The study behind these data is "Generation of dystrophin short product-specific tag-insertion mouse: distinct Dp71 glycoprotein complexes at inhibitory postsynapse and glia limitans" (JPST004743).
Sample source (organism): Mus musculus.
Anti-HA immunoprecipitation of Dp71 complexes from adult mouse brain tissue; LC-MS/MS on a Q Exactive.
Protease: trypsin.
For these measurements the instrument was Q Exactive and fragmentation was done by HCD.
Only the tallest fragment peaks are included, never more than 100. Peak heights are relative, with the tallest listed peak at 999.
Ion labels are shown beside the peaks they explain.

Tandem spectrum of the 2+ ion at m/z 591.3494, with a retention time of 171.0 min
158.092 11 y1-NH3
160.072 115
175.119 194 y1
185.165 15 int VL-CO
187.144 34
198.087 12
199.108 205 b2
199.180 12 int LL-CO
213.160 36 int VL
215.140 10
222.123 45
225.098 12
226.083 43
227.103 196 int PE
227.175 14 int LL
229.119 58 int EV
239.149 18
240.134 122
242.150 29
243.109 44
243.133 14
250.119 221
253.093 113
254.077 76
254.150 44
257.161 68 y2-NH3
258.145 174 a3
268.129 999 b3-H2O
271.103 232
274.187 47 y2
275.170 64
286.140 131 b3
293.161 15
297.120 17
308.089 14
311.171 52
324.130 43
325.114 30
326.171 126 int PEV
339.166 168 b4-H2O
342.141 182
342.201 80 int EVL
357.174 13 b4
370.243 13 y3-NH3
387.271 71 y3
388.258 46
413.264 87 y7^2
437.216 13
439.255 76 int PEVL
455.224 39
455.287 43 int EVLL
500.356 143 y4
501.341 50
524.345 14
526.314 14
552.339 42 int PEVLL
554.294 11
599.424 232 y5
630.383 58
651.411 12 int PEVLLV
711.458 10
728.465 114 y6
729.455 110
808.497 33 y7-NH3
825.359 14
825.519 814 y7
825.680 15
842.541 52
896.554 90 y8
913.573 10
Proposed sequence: [Formyl]-LGSAPEVLLVR
Posterior probability: 90%
Close rivals: none close
Modified residues: formylation on the N-terminus | Calculated monoisotopic mass: 1180.6816 Da | Mass error: +2.3 ppm | Share of listed intensity explained: 68% | Bonds covered: 9 of 10 | From protein: Tripartite motif-containing protein 3 (Trim3, Q9R1R2) | Protein positions: 261-271 | Observed mass: 1180.684 Da